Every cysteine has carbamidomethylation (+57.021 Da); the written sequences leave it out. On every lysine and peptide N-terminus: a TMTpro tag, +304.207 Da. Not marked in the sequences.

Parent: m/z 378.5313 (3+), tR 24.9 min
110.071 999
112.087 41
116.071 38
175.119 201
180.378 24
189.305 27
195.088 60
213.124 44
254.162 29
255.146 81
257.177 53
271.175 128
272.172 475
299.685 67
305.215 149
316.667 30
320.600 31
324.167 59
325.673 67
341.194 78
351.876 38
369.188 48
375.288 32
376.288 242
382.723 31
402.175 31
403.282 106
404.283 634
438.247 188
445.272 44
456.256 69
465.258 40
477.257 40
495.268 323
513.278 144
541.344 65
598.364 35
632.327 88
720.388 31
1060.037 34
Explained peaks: 175.119 -> y1+ +R, 272.172 -> y2+ +P, 404.283 -> b1+ +V, 541.344 -> b2+ +H, 271.175 -> b2++, 598.364 -> b3+ +G, 299.685 -> b3++, 254.162 -> y2-H2O+, 255.146 -> y2-NH3+, 341.194 -> y3-H3PO4+, 438.247 -> y4-H3PO4+, 495.268 -> y5-H3PO4+, 632.327 -> y6-H3PO4+, 316.667 -> y6-H3PO4++, 382.723 -> b5-H3PO4++, 376.288 -> a1+, 195.088 -> internal HG, 110.071 -> Imm-H, 112.087 -> Imm-R-NH3, 305.215 -> cleaved tag
Candidate: VHGPS(ph)PR, very strong
Chemical formula: C40[13C]7H78N13[15N]2O15P; Precursor error: +0.5 ppm; Share of listed intensity explained: 80%; Species: Homo sapiens; Order not fixed by the main ion series: P4-S5

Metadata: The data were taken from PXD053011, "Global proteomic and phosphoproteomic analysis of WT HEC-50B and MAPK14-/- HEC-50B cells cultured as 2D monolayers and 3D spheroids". Species of origin: Homo sapiens. Sample conditions: strain: HEC-50B; material: cells; time: 12 days culture; extract: phosphopeptides (Fe-NTA enrichment); mixed conditions: wild type and MAPK14 knockout, 2D monolayer and 3D spheroid; fraction: 3. Proteolytic enzyme: trypsin. Setup: Orbitrap Exploris 480, HCD.